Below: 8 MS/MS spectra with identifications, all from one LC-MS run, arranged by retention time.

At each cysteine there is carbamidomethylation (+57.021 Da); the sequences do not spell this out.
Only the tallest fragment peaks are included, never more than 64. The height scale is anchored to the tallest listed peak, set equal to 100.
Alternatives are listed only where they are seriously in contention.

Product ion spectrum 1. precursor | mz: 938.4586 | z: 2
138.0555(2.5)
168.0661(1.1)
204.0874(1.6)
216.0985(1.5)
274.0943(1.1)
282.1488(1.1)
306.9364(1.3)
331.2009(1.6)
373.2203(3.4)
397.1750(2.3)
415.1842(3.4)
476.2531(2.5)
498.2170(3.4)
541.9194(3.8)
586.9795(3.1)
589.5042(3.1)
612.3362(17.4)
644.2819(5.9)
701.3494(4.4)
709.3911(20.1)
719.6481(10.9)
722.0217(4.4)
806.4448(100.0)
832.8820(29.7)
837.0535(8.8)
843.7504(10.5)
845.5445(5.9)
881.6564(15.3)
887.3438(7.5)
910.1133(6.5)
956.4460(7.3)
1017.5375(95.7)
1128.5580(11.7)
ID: TNPTSETQPNPPPPSPSK (prob. 90%)
Mods: none
Fragment matches:
138.0555(2.5) "none"
168.0661(1.1) "none"
204.0874(1.6) "none"
216.0985(1.5) "b2"
274.0943(1.1) "none"
282.1488(1.1) "int(PPS)"
306.9364(1.3) "none"
331.2009(1.6) "y3"
373.2203(3.4) "none"
397.1750(2.3) "b4-NH3"
415.1842(3.4) "int(PTSE)"
476.2531(2.5) "int(PPPPS)"
498.2170(3.4) "none"
541.9194(3.8) "none"
586.9795(3.1) "none"
589.5042(3.1) "none"
612.3362(17.4) "y6"
644.2819(5.9) "none"
701.3494(4.4) "none"
709.3911(20.1) "y7"
719.6481(10.9) "none"
722.0217(4.4) "none"
806.4448(100.0) "y8"
832.8820(29.7) "none"
837.0535(8.8) "none"
843.7504(10.5) "none"
845.5445(5.9) "none"
881.6564(15.3) "none"
887.3438(7.5) "none"
910.1133(6.5) "none"
956.4460(7.3) "b9"
1017.5375(95.7) "y10"
1128.5580(11.7) "y11-NH3"

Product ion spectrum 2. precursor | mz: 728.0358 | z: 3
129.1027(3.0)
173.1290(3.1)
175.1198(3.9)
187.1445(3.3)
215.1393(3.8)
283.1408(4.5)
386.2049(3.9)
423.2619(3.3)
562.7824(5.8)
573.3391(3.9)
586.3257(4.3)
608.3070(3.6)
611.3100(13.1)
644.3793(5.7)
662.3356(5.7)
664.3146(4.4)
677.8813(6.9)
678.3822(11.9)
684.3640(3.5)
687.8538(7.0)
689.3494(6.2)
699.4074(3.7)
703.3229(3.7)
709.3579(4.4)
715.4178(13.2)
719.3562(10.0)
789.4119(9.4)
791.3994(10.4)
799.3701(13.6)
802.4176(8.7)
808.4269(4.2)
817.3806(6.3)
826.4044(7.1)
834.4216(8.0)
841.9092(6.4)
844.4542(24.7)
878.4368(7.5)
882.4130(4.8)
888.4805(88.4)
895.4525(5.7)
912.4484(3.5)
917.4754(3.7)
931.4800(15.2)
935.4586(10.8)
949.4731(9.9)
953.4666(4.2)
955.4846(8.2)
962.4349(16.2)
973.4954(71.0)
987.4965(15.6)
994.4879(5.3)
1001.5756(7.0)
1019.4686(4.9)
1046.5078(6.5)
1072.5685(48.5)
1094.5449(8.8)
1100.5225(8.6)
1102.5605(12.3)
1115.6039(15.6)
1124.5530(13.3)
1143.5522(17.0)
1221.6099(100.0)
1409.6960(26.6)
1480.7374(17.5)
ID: LTVDATTASTPHCQLYYLK (prob. 99%)
Mods: only the fixed ones
Fragment matches:
129.1027(3.0) "y1-H2O"
173.1290(3.1) "none"
175.1198(3.9) "none"
187.1445(3.3) "a2"
215.1393(3.8) "b2"
283.1408(4.5) "none"
386.2049(3.9) "none"
423.2619(3.3) "y3"
562.7824(5.8) "y8^2+"
573.3391(3.9) "none"
586.3257(4.3) "y4"
608.3070(3.6) "none"
611.3100(13.1) "y9^2+"
644.3793(5.7) "none"
662.3356(5.7) "none"
664.3146(4.4) "none"
677.8813(6.9) "none"
678.3822(11.9) "none"
684.3640(3.5) "b7-H2O"
687.8538(7.0) "none"
689.3494(6.2) "none"
699.4074(3.7) "y5"
703.3229(3.7) "none"
709.3579(4.4) "none"
715.4178(13.2) "none"
719.3562(10.0) "none"
789.4119(9.4) "none"
791.3994(10.4) "y13^2+"
799.3701(13.6) "none"
802.4176(8.7) "none"
808.4269(4.2) "none"
817.3806(6.3) "none"
826.4044(7.1) "none"
834.4216(8.0) "none"
841.9092(6.4) "y14^2+"
844.4542(24.7) "none"
878.4368(7.5) "none"
882.4130(4.8) "none"
888.4805(88.4) "none"
895.4525(5.7) "none"
912.4484(3.5) "none"
917.4754(3.7) "none"
931.4800(15.2) "none"
935.4586(10.8) "none"
949.4731(9.9) "none"
953.4666(4.2) "none"
955.4846(8.2) "none"
962.4349(16.2) "none"
973.4954(71.0) "none"
987.4965(15.6) "y7"
994.4879(5.3) "none"
1001.5756(7.0) "none"
1019.4686(4.9) "none"
1046.5078(6.5) "none"
1072.5685(48.5) "none"
1094.5449(8.8) "none"
1100.5225(8.6) "none"
1102.5605(12.3) "none"
1115.6039(15.6) "none"
1124.5530(13.3) "y8"
1143.5522(17.0) "none"
1221.6099(100.0) "y9"
1409.6960(26.6) "y11"
1480.7374(17.5) "y12"

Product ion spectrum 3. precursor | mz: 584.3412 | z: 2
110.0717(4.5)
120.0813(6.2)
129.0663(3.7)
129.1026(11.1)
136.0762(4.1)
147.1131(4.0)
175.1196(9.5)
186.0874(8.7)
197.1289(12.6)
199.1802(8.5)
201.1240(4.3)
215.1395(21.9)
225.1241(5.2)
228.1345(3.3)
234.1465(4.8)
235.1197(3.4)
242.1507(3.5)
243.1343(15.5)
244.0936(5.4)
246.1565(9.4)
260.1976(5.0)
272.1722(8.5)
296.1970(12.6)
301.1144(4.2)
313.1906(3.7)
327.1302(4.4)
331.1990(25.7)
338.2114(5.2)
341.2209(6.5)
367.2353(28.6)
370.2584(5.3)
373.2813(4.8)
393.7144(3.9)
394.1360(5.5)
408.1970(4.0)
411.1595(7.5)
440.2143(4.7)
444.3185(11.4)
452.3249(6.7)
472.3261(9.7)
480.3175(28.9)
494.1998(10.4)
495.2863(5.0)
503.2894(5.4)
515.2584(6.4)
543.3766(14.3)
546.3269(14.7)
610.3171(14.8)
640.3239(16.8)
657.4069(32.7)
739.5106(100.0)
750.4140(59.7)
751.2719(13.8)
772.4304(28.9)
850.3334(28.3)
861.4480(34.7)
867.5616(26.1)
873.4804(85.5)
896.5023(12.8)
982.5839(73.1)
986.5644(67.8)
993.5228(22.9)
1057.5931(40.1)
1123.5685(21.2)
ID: GQDGAPVVAILK (prob. 99%)
Mods: none
Fragment matches:
110.0717(4.5) "none"
120.0813(6.2) "none"
129.0663(3.7) "none"
129.1026(11.1) "y1-H2O"
136.0762(4.1) "none"
147.1131(4.0) "y1"
175.1196(9.5) "none"
186.0874(8.7) "b2"
197.1289(12.6) "none"
199.1802(8.5) "none"
201.1240(4.3) "none"
215.1395(21.9) "none"
225.1241(5.2) "none"
228.1345(3.3) "none"
234.1465(4.8) "none"
235.1197(3.4) "none"
242.1507(3.5) "none"
243.1343(15.5) "none"
244.0936(5.4) "int(DGA)"
246.1565(9.4) "none"
260.1976(5.0) "y2"
272.1722(8.5) "none"
296.1970(12.6) "int(PVV)"
301.1144(4.2) "b3"
313.1906(3.7) "none"
327.1302(4.4) "none"
331.1990(25.7) "none"
338.2114(5.2) "none"
341.2209(6.5) "none"
367.2353(28.6) "int(APVV)"
370.2584(5.3) "y7^2+"
373.2813(4.8) "y3"
393.7144(3.9) "none"
394.1360(5.5) "none"
408.1970(4.0) "none"
411.1595(7.5) "b5-H2O"
440.2143(4.7) "none"
444.3185(11.4) "y4"
452.3249(6.7) "none"
472.3261(9.7) "none"
480.3175(28.9) "int(PVVAI)"
494.1998(10.4) "none"
495.2863(5.0) "none"
503.2894(5.4) "none"
515.2584(6.4) "none"
543.3766(14.3) "none"
546.3269(14.7) "none"
610.3171(14.8) "none"
640.3239(16.8) "none"
657.4069(32.7) "none"
739.5106(100.0) "y7"
750.4140(59.7) "none"
751.2719(13.8) "none"
772.4304(28.9) "none"
850.3334(28.3) "none"
861.4480(34.7) "none"
867.5616(26.1) "y9"
873.4804(85.5) "none"
896.5023(12.8) "none"
982.5839(73.1) "none"
986.5644(67.8) "none"
993.5228(22.9) "none"
1057.5931(40.1) "none"
1123.5685(21.2) "none"

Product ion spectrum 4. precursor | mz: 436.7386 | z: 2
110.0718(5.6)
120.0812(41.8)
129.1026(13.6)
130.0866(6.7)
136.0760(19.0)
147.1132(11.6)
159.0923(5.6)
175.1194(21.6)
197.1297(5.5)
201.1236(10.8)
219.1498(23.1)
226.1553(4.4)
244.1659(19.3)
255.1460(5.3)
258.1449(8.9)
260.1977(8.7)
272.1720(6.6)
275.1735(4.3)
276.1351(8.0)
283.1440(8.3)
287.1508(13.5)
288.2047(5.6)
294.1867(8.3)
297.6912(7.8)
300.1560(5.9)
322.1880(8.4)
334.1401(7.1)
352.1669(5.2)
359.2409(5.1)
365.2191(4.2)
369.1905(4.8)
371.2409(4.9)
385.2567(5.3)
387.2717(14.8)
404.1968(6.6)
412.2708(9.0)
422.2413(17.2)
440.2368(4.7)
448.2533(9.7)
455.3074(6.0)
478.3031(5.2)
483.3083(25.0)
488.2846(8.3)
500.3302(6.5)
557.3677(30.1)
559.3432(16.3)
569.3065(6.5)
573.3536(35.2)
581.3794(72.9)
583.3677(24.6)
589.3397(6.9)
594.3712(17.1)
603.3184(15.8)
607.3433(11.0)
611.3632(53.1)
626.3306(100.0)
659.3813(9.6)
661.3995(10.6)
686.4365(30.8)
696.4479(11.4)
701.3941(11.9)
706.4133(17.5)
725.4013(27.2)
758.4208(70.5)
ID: FVGFFQK (prob. 99%)
Mods: none
Fragment matches:
110.0718(5.6) "none"
120.0812(41.8) "imm F"
129.1026(13.6) "y1-H2O"
130.0866(6.7) "y1-NH3"
136.0760(19.0) "none"
147.1132(11.6) "y1"
159.0923(5.6) "none"
175.1194(21.6) "none"
197.1297(5.5) "none"
201.1236(10.8) "none"
219.1498(23.1) "a2"
226.1553(4.4) "none"
244.1659(19.3) "none"
255.1460(5.3) "none"
258.1449(8.9) "y2-NH3"
260.1977(8.7) "none"
272.1720(6.6) "none"
275.1735(4.3) "y2"
276.1351(8.0) "none"
283.1440(8.3) "none"
287.1508(13.5) "none"
288.2047(5.6) "none"
294.1867(8.3) "none"
297.6912(7.8) "none"
300.1560(5.9) "none"
322.1880(8.4) "none"
334.1401(7.1) "none"
352.1669(5.2) "int(GFF)"
359.2409(5.1) "none"
365.2191(4.2) "none"
369.1905(4.8) "none"
371.2409(4.9) "none"
385.2567(5.3) "none"
387.2717(14.8) "none"
404.1968(6.6) "none"
412.2708(9.0) "none"
422.2413(17.2) "y3"
440.2368(4.7) "none"
448.2533(9.7) "none"
455.3074(6.0) "none"
478.3031(5.2) "none"
483.3083(25.0) "none"
488.2846(8.3) "none"
500.3302(6.5) "none"
557.3677(30.1) "none"
559.3432(16.3) "none"
569.3065(6.5) "y4"
573.3536(35.2) "none"
581.3794(72.9) "none"
583.3677(24.6) "none"
589.3397(6.9) "none"
594.3712(17.1) "none"
603.3184(15.8) "none"
607.3433(11.0) "none"
611.3632(53.1) "none"
626.3306(100.0) "y5"
659.3813(9.6) "none"
661.3995(10.6) "none"
686.4365(30.8) "none"
696.4479(11.4) "none"
701.3941(11.9) "none"
706.4133(17.5) "none"
725.4013(27.2) "y6"
758.4208(70.5) "none"

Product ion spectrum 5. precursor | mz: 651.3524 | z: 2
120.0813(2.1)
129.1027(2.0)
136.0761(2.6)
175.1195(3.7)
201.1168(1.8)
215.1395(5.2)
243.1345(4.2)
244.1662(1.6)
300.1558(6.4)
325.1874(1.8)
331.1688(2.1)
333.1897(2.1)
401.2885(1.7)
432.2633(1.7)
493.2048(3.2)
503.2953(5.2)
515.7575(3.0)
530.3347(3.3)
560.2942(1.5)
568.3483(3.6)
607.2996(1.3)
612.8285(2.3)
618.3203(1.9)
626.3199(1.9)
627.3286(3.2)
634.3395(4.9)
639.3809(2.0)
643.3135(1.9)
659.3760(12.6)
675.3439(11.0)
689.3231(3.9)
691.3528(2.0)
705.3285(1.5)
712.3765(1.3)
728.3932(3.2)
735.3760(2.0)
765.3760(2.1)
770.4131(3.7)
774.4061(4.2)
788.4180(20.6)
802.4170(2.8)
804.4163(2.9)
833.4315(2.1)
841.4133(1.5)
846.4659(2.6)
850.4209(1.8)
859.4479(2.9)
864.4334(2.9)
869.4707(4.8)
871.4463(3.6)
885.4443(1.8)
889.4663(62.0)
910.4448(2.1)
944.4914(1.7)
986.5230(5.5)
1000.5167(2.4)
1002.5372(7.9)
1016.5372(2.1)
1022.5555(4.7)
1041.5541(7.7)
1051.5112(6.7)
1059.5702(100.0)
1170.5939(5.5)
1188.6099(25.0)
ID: LEGLTEEELLR (prob. 99%)
Mods: none
Fragment matches:
120.0813(2.1) "none"
129.1027(2.0) "none"
136.0761(2.6) "none"
175.1195(3.7) "y1"
201.1168(1.8) "none"
215.1395(5.2) "a2"
243.1345(4.2) "b2"
244.1662(1.6) "none"
300.1558(6.4) "b3"
325.1874(1.8) "none"
331.1688(2.1) "none"
333.1897(2.1) "none"
401.2885(1.7) "y3"
432.2633(1.7) "none"
493.2048(3.2) "none"
503.2953(5.2) "none"
515.7575(3.0) "none"
530.3347(3.3) "y4"
560.2942(1.5) "none"
568.3483(3.6) "none"
607.2996(1.3) "none"
612.8285(2.3) "none"
618.3203(1.9) "none"
626.3199(1.9) "none"
627.3286(3.2) "none"
634.3395(4.9) "none"
639.3809(2.0) "none"
643.3135(1.9) "none"
659.3760(12.6) "y5"
675.3439(11.0) "none"
689.3231(3.9) "none"
691.3528(2.0) "none"
705.3285(1.5) "none"
712.3765(1.3) "none"
728.3932(3.2) "none"
735.3760(2.0) "none"
765.3760(2.1) "none"
770.4131(3.7) "y6-H2O"
774.4061(4.2) "none"
788.4180(20.6) "y6"
802.4170(2.8) "none"
804.4163(2.9) "none"
833.4315(2.1) "none"
841.4133(1.5) "none"
846.4659(2.6) "none"
850.4209(1.8) "none"
859.4479(2.9) "none"
864.4334(2.9) "none"
869.4707(4.8) "none"
871.4463(3.6) "y7-H2O"
885.4443(1.8) "none"
889.4663(62.0) "y7"
910.4448(2.1) "none"
944.4914(1.7) "none"
986.5230(5.5) "none"
1000.5167(2.4) "none"
1002.5372(7.9) "none"
1016.5372(2.1) "none"
1022.5555(4.7) "none"
1041.5541(7.7) "y9-H2O"
1051.5112(6.7) "none"
1059.5702(100.0) "y9"
1170.5939(5.5) "y10-H2O"
1188.6099(25.0) "y10"

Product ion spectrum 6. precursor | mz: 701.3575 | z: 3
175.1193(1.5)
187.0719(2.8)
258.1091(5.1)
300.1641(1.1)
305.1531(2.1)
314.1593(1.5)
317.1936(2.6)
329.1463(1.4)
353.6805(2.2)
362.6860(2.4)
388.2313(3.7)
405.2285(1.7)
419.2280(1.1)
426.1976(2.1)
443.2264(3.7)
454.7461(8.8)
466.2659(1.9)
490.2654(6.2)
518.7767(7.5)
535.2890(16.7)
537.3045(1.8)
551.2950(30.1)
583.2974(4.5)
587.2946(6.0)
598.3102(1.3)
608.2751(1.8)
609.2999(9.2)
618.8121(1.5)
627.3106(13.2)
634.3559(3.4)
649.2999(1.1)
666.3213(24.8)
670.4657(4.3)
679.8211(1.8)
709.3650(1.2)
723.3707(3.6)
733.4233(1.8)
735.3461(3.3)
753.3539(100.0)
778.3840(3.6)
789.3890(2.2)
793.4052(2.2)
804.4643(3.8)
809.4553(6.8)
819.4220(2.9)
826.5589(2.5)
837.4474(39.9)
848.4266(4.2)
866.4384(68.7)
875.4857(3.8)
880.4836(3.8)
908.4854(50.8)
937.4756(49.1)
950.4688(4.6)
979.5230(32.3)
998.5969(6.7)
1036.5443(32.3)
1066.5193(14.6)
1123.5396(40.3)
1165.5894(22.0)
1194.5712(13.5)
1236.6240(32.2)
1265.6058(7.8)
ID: KGEQPSPIAAGEALSDYAAAR (prob. 99%)
Mods: none
Fragment matches:
175.1193(1.5) "y1"
187.0719(2.8) "int(GE)"
258.1091(5.1) "int(EQ)"
300.1641(1.1) "y3-NH3"
305.1531(2.1) "b6-H2O^2+"
314.1593(1.5) "b6^2+"
317.1936(2.6) "y3"
329.1463(1.4) "int(AAGE)"
353.6805(2.2) "b7-H2O^2+"
362.6860(2.4) "b7^2+"
388.2313(3.7) "y4"
405.2285(1.7) "none"
419.2280(1.1) "b8^2+"
426.1976(2.1) "b4-NH3"
443.2264(3.7) "b4"
454.7461(8.8) "b9^2+"
466.2659(1.9) "int(PSPIA)"
490.2654(6.2) "b10^2+"
518.7767(7.5) "b11^2+"
535.2890(16.7) "none"
537.3045(1.8) "int(PSPIAA)"
551.2950(30.1) "y5"
583.2974(4.5) "b12^2+"
587.2946(6.0) "none"
598.3102(1.3) "none"
608.2751(1.8) "none"
609.2999(9.2) "b6-H2O"
618.8121(1.5) "b13^2+"
627.3106(13.2) "b6"
634.3559(3.4) "none"
649.2999(1.1) "y6-NH3"
666.3213(24.8) "y6"
670.4657(4.3) "none"
679.8211(1.8) "none"
709.3650(1.2) "none"
723.3707(3.6) "none"
733.4233(1.8) "none"
735.3461(3.3) "y7-H2O"
753.3539(100.0) "y7"
778.3840(3.6) "none"
789.3890(2.2) "none"
793.4052(2.2) "none"
804.4643(3.8) "none"
809.4553(6.8) "a8"
819.4220(2.9) "none"
826.5589(2.5) "none"
837.4474(39.9) "b8"
848.4266(4.2) "y8-H2O"
866.4384(68.7) "y8"
875.4857(3.8) "none"
880.4836(3.8) "none"
908.4854(50.8) "b9"
937.4756(49.1) "y9"
950.4688(4.6) "y19-NH3^2+"
979.5230(32.3) "b10"
998.5969(6.7) "none"
1036.5443(32.3) "b11"
1066.5193(14.6) "y10"
1123.5396(40.3) "y11"
1165.5894(22.0) "b12"
1194.5712(13.5) "y12"
1236.6240(32.2) "b13"
1265.6058(7.8) "y13"

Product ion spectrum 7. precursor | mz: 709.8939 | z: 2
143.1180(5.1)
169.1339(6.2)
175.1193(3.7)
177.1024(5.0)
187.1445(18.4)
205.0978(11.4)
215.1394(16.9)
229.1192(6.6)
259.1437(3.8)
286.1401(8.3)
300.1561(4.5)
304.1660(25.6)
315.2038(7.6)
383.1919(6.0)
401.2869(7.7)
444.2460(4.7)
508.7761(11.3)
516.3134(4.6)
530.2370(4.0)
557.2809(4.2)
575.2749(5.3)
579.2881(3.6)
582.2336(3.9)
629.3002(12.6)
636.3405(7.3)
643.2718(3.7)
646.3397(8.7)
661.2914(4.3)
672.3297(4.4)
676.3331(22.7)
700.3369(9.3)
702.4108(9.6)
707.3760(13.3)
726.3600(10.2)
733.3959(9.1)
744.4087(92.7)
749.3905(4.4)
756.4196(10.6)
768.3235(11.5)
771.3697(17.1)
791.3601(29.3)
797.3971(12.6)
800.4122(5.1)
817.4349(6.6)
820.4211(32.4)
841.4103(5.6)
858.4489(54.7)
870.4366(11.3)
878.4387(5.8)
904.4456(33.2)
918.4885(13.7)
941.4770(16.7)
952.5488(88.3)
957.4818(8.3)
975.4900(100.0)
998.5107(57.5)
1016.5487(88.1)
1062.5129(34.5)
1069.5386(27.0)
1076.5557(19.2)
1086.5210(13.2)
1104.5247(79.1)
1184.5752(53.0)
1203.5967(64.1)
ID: GFVVPVADM[+15.9949]VAAVK (prob. 90%)
Mods: oxidation on M9
Fragment matches:
143.1180(5.1) "none"
169.1339(6.2) "none"
175.1193(3.7) "none"
177.1024(5.0) "a2"
187.1445(18.4) "none"
205.0978(11.4) "b2"
215.1394(16.9) "none"
229.1192(6.6) "none"
259.1437(3.8) "none"
286.1401(8.3) "none"
300.1561(4.5) "none"
304.1660(25.6) "b3"
315.2038(7.6) "none"
383.1919(6.0) "none"
401.2869(7.7) "none"
444.2460(4.7) "none"
508.7761(11.3) "y10^2+"
516.3134(4.6) "none"
530.2370(4.0) "none"
557.2809(4.2) "none"
575.2749(5.3) "none"
579.2881(3.6) "none"
582.2336(3.9) "none"
629.3002(12.6) "none"
636.3405(7.3) "none"
643.2718(3.7) "none"
646.3397(8.7) "none"
661.2914(4.3) "none"
672.3297(4.4) "none"
676.3331(22.7) "none"
700.3369(9.3) "none"
702.4108(9.6) "none"
707.3760(13.3) "none"
726.3600(10.2) "none"
733.3959(9.1) "none"
744.4087(92.7) "none"
749.3905(4.4) "y7"
756.4196(10.6) "none"
768.3235(11.5) "none"
771.3697(17.1) "none"
791.3601(29.3) "none"
797.3971(12.6) "none"
800.4122(5.1) "none"
817.4349(6.6) "none"
820.4211(32.4) "y8"
841.4103(5.6) "none"
858.4489(54.7) "none"
870.4366(11.3) "none"
878.4387(5.8) "none"
904.4456(33.2) "none"
918.4885(13.7) "none"
941.4770(16.7) "none"
952.5488(88.3) "y10-CH4SO"
957.4818(8.3) "none"
975.4900(100.0) "none"
998.5107(57.5) "none"
1016.5487(88.1) "y10"
1062.5129(34.5) "none"
1069.5386(27.0) "none"
1076.5557(19.2) "none"
1086.5210(13.2) "none"
1104.5247(79.1) "none"
1184.5752(53.0) "none"
1203.5967(64.1) "none"
Likely interfering peptide: TLVEALDTMEAPK [z=2] - b2 (215.1394); y3 (315.2038); y4 (444.2460); y6 (676.3331); y7 (791.3601); y8 (904.4456); y9 (975.4900); y10 (1104.5247); y11 (1203.5967)

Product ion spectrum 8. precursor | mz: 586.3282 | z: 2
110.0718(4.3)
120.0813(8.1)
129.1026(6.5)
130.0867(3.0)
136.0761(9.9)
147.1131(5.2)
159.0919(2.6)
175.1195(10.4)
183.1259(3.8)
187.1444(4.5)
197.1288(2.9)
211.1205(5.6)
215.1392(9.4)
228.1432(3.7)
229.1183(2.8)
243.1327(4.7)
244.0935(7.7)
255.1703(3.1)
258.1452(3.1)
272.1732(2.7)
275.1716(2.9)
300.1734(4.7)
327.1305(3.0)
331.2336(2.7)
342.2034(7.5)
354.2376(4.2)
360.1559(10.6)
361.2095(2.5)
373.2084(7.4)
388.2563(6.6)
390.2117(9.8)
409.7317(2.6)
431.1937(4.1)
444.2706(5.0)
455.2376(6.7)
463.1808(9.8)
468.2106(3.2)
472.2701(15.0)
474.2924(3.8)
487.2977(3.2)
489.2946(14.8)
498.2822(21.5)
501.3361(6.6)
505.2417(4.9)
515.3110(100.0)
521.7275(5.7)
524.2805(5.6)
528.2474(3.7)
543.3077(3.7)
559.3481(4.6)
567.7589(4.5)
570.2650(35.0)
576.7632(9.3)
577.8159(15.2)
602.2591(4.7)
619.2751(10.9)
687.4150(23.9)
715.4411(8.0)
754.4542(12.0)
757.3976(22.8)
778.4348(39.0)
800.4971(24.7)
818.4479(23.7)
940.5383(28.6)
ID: DQQLWLLQK (prob. 99%)
Mods: none
Fragment matches:
110.0718(4.3) "none"
120.0813(8.1) "none"
129.1026(6.5) "y1-H2O"
130.0867(3.0) "y1-NH3"
136.0761(9.9) "none"
147.1131(5.2) "y1"
159.0919(2.6) "imm W"
175.1195(10.4) "none"
183.1259(3.8) "none"
187.1444(4.5) "none"
197.1288(2.9) "none"
211.1205(5.6) "none"
215.1392(9.4) "none"
228.1432(3.7) "none"
229.1183(2.8) "none"
243.1327(4.7) "none"
244.0935(7.7) "b2"
255.1703(3.1) "none"
258.1452(3.1) "y2-NH3"
272.1732(2.7) "none"
275.1716(2.9) "y2"
300.1734(4.7) "none"
327.1305(3.0) "none"
331.2336(2.7) "none"
342.2034(7.5) "none"
354.2376(4.2) "none"
360.1559(10.6) "none"
361.2095(2.5) "none"
373.2084(7.4) "none"
388.2563(6.6) "y3"
390.2117(9.8) "none"
409.7317(2.6) "none"
431.1937(4.1) "none"
444.2706(5.0) "none"
455.2376(6.7) "none"
463.1808(9.8) "none"
468.2106(3.2) "b4-NH3"
472.2701(15.0) "none"
474.2924(3.8) "none"
487.2977(3.2) "none"
489.2946(14.8) "none"
498.2822(21.5) "none"
501.3361(6.6) "y4"
505.2417(4.9) "none"
515.3110(100.0) "none"
521.7275(5.7) "none"
524.2805(5.6) "none"
528.2474(3.7) "none"
543.3077(3.7) "none"
559.3481(4.6) "none"
567.7589(4.5) "none"
570.2650(35.0) "none"
576.7632(9.3) "none"
577.8159(15.2) "precursor-NH3^2+"
602.2591(4.7) "none"
619.2751(10.9) "none"
687.4150(23.9) "y5"
715.4411(8.0) "none"
754.4542(12.0) "none"
757.3976(22.8) "none"
778.4348(39.0) "none"
800.4971(24.7) "y6"
818.4479(23.7) "none"
940.5383(28.6) "none"

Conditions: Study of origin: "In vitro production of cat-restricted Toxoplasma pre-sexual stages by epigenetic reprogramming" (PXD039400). Species in the dataset: Homo sapiens and Toxoplasma gondii RH. The study tests whether the transcription factors AP2XII-1 and AP2XI-2 repress merozoite genes in Toxoplasma tachyzoites. Human fibroblasts were infected with an RH strain in which both factors carry auxin-inducible degrons. The cells were treated with indole-3-acetic acid for 24, 32 or 48 h or mock-treated, and whole-proteome changes were measured in three biological replicates per condition. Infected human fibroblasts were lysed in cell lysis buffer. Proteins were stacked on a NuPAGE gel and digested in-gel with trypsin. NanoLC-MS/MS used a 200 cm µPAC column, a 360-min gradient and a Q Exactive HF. The protease used was trypsin. Spectra were acquired on Q Exactive HF.